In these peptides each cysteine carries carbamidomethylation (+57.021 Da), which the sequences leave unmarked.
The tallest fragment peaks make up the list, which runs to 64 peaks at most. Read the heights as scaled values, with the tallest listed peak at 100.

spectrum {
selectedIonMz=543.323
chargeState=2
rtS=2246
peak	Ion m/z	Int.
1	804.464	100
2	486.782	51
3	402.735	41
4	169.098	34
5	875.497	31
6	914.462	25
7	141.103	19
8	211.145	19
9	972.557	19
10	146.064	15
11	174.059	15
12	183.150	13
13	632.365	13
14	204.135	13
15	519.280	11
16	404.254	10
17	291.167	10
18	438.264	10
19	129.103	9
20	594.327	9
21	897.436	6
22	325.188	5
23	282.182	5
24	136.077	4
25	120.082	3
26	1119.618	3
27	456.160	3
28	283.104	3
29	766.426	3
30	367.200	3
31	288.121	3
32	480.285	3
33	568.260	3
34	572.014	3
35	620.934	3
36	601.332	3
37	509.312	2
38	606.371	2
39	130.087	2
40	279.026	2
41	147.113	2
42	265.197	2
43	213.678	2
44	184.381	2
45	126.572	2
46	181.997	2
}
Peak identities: y1 at 147.11 | y2 at 204.14 | y3 at 367.20 | y4 at 480.29 | y5 at 594.33 | y7 at 804.46 | y7²⁺ at 402.74 | y8 at 875.50 | y9 at 972.56 | y9²⁺ at 486.78 | b2 at 211.15 | b3 at 282.18 | y1-H2O at 129.10 | y1-NH3 at 130.09 | a2 at 183.15 | internal PA-CO at 141.10 | internal PA at 169.10 | internal PLN at 325.19 | immonium Y at 136.08
Suggested sequence: IPAPLNLYGK (firm)
Mods: none
Chemical formula: C52H84N12O13
Explained intensity: 70%
Bond coverage: 8 of 9
From protein: Methionine adenosyltransferase 2 subunit beta (MAT2B, Q9NZL9)
Residues: 152-161
Taxon: Homo sapiens
Precursor neutral mass: 1084.631 Da

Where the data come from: Source organism: Homo sapiens. Acquired with HCD fragmentation.